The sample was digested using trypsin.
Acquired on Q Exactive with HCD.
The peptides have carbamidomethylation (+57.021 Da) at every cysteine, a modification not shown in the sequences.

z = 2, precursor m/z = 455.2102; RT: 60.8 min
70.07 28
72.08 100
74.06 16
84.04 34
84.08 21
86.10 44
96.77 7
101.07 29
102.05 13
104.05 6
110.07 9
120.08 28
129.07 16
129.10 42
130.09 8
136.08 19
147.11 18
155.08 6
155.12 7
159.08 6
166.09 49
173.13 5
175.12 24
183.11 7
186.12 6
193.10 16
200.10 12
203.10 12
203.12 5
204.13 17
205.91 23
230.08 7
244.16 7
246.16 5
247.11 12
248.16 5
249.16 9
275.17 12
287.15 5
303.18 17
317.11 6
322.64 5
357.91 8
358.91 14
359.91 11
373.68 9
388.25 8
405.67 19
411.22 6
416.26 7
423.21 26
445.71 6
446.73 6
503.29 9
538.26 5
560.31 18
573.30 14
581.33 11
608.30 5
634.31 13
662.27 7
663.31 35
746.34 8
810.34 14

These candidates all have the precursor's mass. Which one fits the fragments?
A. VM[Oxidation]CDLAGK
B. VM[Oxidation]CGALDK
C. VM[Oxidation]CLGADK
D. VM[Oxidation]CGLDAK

VM[Oxidation]CDLAGK (A). In terms of matched b and y ions, the counts are 8 for A, 6 for B, 6 for C and 6 for D.

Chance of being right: 99%
Fragment ions: 147.11 is y1 | 204.13 is y2 | 275.17 is y3 | 388.25 is y4 | 663.31 is y6 | 810.34 is y7 | 405.67 is y7²⁺ | 247.11 is b2 | 129.10 is y1-H2O | 130.09 is y1-NH3 | 186.12 is y2-H2O | 746.34 is y7-CH4SO | 373.68 is y7-CH4SO²⁺ | 183.11 is b2-CH4SO | 423.21 is precursor-CH4SO²⁺ | 72.08 is imm(V) | 84.08 is imm(K-NH3) | 86.10 is imm(L/I) | 104.05 is imm(M)